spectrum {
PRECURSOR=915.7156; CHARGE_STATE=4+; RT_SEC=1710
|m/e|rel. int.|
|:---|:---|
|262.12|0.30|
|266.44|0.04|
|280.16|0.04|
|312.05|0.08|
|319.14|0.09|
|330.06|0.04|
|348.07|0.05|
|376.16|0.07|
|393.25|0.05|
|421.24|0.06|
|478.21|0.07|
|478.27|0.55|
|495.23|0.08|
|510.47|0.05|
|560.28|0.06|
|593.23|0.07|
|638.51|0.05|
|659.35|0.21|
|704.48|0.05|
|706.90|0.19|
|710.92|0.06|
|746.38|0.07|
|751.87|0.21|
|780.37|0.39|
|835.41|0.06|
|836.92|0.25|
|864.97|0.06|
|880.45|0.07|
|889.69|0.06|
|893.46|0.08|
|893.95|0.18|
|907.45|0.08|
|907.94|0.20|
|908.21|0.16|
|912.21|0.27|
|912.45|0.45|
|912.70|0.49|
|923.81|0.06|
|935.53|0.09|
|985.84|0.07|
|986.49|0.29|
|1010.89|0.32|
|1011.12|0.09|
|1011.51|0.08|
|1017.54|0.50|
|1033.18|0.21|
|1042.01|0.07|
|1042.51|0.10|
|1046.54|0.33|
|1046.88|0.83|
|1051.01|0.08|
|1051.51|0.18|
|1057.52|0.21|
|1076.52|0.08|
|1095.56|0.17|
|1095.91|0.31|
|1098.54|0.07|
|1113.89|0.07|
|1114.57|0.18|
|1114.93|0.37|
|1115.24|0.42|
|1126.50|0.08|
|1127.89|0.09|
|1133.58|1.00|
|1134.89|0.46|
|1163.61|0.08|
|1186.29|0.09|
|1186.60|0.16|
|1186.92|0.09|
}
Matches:
  NFGGFSPSVARVDLIQGEILGPATDRSTDANPTTR (confidence 90%)
PTMs: none; Formula: C157H251N47O54; Mass error: -0.2 ppm; Explained intensity: 42%; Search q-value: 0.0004; From protein: Phosphoesterase (CCNA_01190, A0A0H3C7I9); Protein positions: 403-437; Species: Caulobacter vibrioides; Stretches of unproven order: N1-F2, P7-Q16, G17-E18, P22-A23, T24-D29, A30-R35
Interpreted peaks:
m/z 1133.58: y33^3+
m/z 1046.88: y30^3+ iso1
m/z 1017.54: y29^3+
m/z 780.37: y15^2+
m/z 1046.54: y30^3+
m/z 262.12: b2
m/z 986.49: y19^2+
m/z 836.92: y16^2+
m/z 659.35: y6
m/z 751.87: y14^2+
m/z 1114.57: y32^3+
m/z 1095.56: y31^3+
m/z 1042.51: y20-17^2+ iso1
m/z 319.14: b3
m/z 1163.61: b23^2+
m/z 893.46: y17^2+
m/z 593.23: b6-17
m/z 1042.01: y20-17^2+
m/z 1098.54: y21-17^2+
m/z 376.16: b4

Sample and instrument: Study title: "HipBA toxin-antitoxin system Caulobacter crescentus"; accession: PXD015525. Organism(s): Caulobacter vibrioides NA1000. Sample details: strain: NA1000; material: cells; genotype: wild type; time: exponential phase; medium: PYE; extract: SCX fraction, IMAC phosphopeptide enrichment. The proteins were cleaved with trypsin. Which instrument and fragmentation? Q Exactive and HCD.